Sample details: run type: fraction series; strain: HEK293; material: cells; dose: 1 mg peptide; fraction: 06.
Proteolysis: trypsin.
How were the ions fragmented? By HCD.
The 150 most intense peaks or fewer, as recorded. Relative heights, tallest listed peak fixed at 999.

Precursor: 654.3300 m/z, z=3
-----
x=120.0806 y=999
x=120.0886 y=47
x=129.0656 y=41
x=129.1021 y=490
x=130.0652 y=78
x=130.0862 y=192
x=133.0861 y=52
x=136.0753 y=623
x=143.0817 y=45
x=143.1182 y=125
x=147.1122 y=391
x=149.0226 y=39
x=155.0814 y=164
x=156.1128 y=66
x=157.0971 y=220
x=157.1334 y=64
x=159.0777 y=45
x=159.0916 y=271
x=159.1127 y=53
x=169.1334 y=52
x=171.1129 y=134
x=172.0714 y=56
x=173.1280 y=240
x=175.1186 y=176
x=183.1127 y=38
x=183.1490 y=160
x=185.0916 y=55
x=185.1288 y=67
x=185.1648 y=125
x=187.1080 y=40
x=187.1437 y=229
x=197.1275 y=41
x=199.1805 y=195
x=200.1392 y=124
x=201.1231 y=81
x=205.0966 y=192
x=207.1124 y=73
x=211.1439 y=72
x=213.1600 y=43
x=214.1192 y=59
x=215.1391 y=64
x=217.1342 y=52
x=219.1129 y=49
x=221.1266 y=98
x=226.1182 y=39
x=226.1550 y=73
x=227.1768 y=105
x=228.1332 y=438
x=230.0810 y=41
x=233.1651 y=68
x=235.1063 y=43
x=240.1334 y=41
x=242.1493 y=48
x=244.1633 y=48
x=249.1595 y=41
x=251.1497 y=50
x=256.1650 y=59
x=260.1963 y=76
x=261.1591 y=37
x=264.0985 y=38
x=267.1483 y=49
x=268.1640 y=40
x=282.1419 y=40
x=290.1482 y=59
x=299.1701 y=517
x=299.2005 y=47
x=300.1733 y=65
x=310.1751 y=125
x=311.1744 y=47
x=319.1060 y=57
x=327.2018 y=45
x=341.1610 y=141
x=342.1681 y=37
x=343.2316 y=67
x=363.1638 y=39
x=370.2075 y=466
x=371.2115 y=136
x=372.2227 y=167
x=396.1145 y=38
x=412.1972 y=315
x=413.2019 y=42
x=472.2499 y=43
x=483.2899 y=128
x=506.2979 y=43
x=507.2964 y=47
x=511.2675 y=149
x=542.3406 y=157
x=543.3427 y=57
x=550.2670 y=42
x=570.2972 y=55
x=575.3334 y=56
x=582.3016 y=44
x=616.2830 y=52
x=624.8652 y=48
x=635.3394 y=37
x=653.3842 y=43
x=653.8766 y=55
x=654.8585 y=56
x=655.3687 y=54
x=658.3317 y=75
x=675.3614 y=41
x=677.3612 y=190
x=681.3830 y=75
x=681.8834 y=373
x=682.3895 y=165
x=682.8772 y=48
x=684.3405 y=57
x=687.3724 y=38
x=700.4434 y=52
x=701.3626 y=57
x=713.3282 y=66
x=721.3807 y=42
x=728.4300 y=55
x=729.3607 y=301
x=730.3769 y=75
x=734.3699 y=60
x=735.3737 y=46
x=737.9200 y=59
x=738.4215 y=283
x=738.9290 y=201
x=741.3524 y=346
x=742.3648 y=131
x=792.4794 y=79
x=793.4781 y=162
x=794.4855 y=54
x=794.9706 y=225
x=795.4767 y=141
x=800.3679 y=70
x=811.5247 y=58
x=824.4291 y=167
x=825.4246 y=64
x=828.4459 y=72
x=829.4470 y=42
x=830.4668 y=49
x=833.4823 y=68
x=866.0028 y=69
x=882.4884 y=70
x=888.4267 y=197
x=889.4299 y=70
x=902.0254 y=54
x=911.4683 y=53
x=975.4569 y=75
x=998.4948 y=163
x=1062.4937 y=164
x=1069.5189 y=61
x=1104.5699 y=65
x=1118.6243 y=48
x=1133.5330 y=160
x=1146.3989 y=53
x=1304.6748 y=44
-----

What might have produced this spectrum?
FGLPGWAVASSFGNM(+15.99)IYK
Certainty: 90%
Competing matches: -

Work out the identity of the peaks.
y1 (147.11); y2 (310.18); y4 (570.30); y5 (684.34); y6 (741.35); y7 (888.43); y8 (975.46); y9 (1062.49); y10 (1133.53); b2 (205.10); b5 (472.25); b6 (658.33); b7 (729.36); b8 (828.45); y1-18 (129.10); y1-17 (130.09); y4-64 (506.30); y6-64 (677.36); y7-64 (824.43); y9-64 (998.49); internal-AVA (242.15); internal-GLP (268.16); internal-GNM(+15.99) (319.11); internal-PGW (341.16); internal-PGWA (412.20); internal-PGWAV (511.27); internal-PGWAVA (582.30); F immonium (120.08); Y immonium (136.08); W immonium (159.09); internal-PGW 13C (342.17); internal-PGWA 13C (413.20); b8 13C (829.45); y7 13C (889.43)

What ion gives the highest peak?
Assignment for m/z 120.0806: F immonium, i.e. the immonium ion of phenylalanine.